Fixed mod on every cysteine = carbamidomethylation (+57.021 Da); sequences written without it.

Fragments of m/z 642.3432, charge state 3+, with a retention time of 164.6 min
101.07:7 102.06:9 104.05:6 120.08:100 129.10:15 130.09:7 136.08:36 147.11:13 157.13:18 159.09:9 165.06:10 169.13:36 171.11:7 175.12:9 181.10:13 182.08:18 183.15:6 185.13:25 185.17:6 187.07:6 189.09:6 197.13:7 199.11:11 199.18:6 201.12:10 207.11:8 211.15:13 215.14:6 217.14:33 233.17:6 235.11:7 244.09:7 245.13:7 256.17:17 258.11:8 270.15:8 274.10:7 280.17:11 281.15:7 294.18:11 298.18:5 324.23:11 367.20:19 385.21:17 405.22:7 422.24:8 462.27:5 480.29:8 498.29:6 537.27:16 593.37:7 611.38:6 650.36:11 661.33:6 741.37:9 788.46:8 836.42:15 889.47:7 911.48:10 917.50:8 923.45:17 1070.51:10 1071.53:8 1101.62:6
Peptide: IMPTVSILFSGEIDQFK, 0.99
PTMs: none
Matched intensity: 44%
Cleavages seen: 9 of 16
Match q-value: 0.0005
Organism: Candida albicans
Ions assigned:
101.07	imm Q
102.06	imm E
104.05	imm M
120.08	imm F
129.10	y1-H2O
130.09	y1-NH3
147.11	y1
217.14	a2
245.13	b2
274.10	int SGE
280.17	int PTV-H2O
294.18	y2
298.18	int PTV
385.21	int PTVS
405.22	y3-NH3
422.24	y3
498.29	int PTVSI
537.27	y4
611.38	int PTVSIL
650.36	y5
836.42	y7
923.45	y8
1070.51	y9

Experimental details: The sample was obtained from Candida albicans. Experimental condition: material: isolated mitochondria; extract: FASP trypsin digest. Digested with trypsin. Measured on LTQ Orbitrap Elite (HCD).